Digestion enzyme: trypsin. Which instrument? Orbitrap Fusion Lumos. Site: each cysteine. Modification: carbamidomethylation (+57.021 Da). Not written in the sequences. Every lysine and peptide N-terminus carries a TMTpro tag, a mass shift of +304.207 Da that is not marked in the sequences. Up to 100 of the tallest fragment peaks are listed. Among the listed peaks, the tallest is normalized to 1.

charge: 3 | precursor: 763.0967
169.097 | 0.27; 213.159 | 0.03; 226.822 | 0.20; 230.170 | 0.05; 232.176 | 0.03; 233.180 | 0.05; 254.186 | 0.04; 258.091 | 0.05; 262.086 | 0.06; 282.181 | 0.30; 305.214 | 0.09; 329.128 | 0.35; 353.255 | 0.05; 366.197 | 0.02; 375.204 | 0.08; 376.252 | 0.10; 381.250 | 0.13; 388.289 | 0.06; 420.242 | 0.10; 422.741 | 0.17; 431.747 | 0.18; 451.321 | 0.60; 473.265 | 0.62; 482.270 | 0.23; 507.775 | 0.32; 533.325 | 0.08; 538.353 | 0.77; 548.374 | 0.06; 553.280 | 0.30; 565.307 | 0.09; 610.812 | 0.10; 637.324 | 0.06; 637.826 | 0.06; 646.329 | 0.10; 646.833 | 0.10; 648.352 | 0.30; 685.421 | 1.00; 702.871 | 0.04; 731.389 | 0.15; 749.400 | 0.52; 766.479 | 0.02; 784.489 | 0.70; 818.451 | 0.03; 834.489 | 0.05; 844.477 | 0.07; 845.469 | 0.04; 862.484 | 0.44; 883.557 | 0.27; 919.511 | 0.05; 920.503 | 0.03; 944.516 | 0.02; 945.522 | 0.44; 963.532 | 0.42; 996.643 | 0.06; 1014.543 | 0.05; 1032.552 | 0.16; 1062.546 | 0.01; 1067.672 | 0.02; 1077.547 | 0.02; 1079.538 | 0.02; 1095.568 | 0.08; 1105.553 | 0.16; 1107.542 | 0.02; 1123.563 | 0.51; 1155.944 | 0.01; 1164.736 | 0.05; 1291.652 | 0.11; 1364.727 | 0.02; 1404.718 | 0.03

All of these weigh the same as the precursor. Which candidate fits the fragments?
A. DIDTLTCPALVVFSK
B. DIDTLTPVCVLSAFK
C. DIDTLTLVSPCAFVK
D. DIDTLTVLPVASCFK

A = DIDTLTCPALVVFSK. Matched b and y ion counts: 16 for A, 7 for B, 7 for C and 7 for D.

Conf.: 99%
Identified fragments: 451.321 y1; 538.353 y2; 685.421 y3; 784.489 y4; 883.557 y5; 996.643 y6; 1067.672 y7; 1164.736 y8; 420.242 b1; 533.325 b2; 648.352 b3; 749.400 b4; 862.484 b5; 963.532 b6; 1123.563 b7; 1291.652 b9; 766.479 y4-18; 731.389 b4-18; 844.477 b5-18; 945.522 b6-18; 1105.553 b7-18; 834.489 a5; 1095.568 a7; 169.097 int PA; 213.159 int LV; 258.091 int CP; 262.086 int TC; 282.181 int PAL; 329.128 int CPA; 381.250 int PALV; 305.214 tag ion